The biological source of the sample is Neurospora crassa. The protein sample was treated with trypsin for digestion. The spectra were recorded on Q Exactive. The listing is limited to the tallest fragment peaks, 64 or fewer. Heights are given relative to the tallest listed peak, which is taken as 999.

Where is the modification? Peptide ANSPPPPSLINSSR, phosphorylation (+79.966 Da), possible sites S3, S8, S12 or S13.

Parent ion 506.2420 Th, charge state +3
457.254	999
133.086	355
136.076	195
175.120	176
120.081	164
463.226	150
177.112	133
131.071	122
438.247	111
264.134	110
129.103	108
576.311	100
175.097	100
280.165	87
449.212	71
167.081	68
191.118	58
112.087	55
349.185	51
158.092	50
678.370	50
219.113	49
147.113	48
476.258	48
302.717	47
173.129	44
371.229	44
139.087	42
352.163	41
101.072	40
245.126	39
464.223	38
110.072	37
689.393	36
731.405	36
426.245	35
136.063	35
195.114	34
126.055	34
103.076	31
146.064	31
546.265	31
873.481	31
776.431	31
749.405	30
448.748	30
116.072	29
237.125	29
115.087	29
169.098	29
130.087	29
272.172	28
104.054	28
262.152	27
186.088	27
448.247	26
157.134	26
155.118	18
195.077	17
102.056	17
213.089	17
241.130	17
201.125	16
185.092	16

Modification site S3, peptide ANS(ph)PPPPSLINSSR. A modification at S3 accounts for y7 at 776.431 and y8 at 873.481, whereas one at S8 does not. Modification at S3 explains y3^2 at 175.097, y4 at 463.226 and y5 at 576.311; modification at S12 does not. The observation of y3^2 at 175.097, y4 at 463.226 and y5 at 576.311 is consistent with S3 and inconsistent with S13.

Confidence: secure, 99%
Labelled peaks: [(112.087, "imm R-NH3"), (158.092, "a2"), (175.097, "y3^2"), (175.120, "y1"), (186.088, "b2"), (245.126, "y2-NH3"), (262.152, "y2"), (349.185, "y3"), (352.163, "b4-H3PO4"), (449.212, "b5-H3PO4"), (463.226, "y4"), (546.265, "b6-H3PO4"), (576.311, "y5"), (689.393, "y6"), (776.431, "y7"), (873.481, "y8")]